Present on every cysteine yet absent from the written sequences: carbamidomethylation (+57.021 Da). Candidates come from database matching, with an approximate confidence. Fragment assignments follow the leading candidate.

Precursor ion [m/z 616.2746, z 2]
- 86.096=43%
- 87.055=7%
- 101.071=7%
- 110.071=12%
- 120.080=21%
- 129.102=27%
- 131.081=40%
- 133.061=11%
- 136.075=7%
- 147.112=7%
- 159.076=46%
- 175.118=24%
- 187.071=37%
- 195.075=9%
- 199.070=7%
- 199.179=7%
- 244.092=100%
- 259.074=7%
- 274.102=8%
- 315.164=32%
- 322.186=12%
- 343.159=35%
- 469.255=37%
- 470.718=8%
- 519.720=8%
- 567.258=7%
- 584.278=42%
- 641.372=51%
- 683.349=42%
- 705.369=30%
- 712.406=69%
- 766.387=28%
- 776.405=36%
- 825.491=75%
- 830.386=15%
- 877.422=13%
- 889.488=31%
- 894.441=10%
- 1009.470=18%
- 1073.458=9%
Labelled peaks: b2 159.076 | y4 584.278 | y5 683.349 | a2 131.081 | y3 469.255 | y6-CH4SO 766.387 | y1 175.118 | imm(F) 120.080 | y8-CH4SO 1009.470 | y6 830.386 | y2 322.186 | y7-CH4SO 894.441 | y8 1073.458 | y7-H2O++ 470.718 | b3 274.102 | imm(Q) 101.071 | y4-NH3 567.258
Interpretation: SADQM(ox)VDFFR
Confidence: almost certain, 99%
Molecular formula: C53H78N14O18S | Calculated monoisotopic mass: 1230.5339 Da | Matched intensity: 36% | Bond coverage: 8 of 9 | Precursor neutral mass: 1230.535 Da | Order taken from the database: S1-A2

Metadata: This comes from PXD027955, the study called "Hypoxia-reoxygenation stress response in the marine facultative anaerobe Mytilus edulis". Species of origin: Mytilus edulis. The sample: material: digestive gland mitochondria; extract: phosphoprotein enrichment; treatment: normoxic control. The digestion used trypsin. Measurements were performed with Q Exactive as the instrument.